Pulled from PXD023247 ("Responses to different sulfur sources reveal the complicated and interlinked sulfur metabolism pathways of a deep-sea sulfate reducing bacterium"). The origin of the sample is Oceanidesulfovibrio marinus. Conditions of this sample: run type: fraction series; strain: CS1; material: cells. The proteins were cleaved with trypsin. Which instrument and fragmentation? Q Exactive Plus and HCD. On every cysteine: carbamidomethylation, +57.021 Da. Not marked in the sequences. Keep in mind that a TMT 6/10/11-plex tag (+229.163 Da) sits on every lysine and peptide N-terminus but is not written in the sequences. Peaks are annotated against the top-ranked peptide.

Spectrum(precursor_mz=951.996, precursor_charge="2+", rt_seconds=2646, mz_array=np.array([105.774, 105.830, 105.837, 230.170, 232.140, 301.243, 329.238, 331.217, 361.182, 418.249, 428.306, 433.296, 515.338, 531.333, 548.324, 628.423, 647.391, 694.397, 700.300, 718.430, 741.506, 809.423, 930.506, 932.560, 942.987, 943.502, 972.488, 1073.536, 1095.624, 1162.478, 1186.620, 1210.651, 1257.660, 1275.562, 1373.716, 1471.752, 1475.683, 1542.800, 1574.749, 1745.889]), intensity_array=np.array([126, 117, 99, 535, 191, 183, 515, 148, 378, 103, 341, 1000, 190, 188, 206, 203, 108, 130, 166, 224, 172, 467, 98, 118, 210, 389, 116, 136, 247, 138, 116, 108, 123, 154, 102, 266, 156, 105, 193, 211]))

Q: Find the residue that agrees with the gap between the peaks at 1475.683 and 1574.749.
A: It works out to 99.066, which fits valine (V) (residue mass 99.068).

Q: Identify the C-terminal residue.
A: Arginine (R)

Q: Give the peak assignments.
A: y(2)+ +GR = 232.140; y(3)+ +E = 361.182; y(6)+ +HSD = 700.300; y(10)+ = 1162.478; y(11)+ +L = 1275.562; y(13)+ +SI = 1475.683; y(14)+ +V = 1574.749; b(1)+ +V = 329.238; b(2)+ +V = 428.306; b(3)+ +S = 515.338; b(4)+ +I = 628.423; b(5)+ +L = 741.506; b(12)+ = 1542.800; a(1)+ = 301.243; parent-H2O++ = 942.987; whole tag = 230.170

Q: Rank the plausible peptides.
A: VVSILTTMEHSDEGR (near certain)

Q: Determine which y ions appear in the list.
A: y2, y3, y6, y10, y11, y13 and y14.

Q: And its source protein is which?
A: CBS domain-containing protein (DQK91_10005, A0A6P1ZHV5), residues 170 to 184.

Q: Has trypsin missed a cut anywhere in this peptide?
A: No.